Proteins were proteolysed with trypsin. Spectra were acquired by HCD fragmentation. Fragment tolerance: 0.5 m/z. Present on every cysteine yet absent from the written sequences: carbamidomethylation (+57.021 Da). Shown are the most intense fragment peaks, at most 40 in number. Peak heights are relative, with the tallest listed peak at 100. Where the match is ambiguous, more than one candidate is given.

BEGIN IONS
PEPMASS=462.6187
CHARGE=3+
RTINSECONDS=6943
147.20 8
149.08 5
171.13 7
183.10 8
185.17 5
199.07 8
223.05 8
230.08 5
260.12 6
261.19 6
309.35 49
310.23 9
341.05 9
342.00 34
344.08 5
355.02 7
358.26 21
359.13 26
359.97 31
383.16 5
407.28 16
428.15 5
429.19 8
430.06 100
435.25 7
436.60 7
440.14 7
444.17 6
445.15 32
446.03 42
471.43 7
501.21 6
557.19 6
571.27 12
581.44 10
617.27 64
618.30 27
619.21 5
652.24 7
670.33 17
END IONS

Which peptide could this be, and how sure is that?
* VVIETGAVPIFIK (0.99)

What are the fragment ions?
147.20: y1
260.12: y2
407.28: y3
617.27: y5
309.35: y5++
359.13: y6++
199.07: b2
670.33: b7
581.44: b6-H2O
171.13: a2
618.30: y5 iso1

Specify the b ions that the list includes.
b2 and b7.

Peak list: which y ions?
y1, y2, y3, y5 and y6.